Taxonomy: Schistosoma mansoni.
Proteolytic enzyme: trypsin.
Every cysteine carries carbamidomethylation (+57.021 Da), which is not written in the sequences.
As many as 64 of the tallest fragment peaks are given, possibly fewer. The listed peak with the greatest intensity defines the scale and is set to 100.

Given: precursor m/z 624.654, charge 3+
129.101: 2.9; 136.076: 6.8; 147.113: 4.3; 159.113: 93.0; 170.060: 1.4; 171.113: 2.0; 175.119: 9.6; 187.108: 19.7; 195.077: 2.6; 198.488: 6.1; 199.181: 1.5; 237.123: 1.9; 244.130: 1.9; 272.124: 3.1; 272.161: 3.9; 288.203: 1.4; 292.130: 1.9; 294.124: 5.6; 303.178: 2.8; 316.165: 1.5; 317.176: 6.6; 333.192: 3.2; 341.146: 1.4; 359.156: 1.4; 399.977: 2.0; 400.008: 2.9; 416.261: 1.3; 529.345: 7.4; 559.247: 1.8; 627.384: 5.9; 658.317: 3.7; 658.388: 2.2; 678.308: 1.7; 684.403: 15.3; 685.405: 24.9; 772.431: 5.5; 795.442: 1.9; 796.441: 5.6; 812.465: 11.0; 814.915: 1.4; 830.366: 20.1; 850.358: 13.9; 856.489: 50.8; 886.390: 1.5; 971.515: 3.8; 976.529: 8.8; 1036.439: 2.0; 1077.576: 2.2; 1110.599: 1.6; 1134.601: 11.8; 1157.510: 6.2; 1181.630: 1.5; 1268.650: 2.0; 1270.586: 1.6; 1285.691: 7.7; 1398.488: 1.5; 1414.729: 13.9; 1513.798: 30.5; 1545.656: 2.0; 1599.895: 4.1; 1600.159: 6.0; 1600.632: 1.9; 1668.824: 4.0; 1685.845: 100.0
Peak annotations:
1685.845  y15
159.113  a2
856.489  y7
1513.798  y13
187.108  b2
1414.729  y12
175.119  y1
1285.691  y11
529.345  y4
1668.824  y15-NH3
971.515  y8
272.124  internal VGD
303.178  y2
658.388  y5
1268.650  y11-NH3
244.130  b3
1110.599  y9-NH3
1181.630  y10-NH3
359.156  b4
814.915  y14^2
341.146  b4-H2O
416.261  y3
Call: SVGDVESARDPTELLQR
Assignment confidence: 99%
Mods: none
Molecular formula: C77H130N24O30
Intensity explained: 62%
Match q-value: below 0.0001
Observed mass: 1870.940 Da
Likely interfering peptide: IGTYQGPELIR [z=2] - b2 171.113, b3 272.161, y2 288.203, y5 627.384, y6 684.403, y7 812.465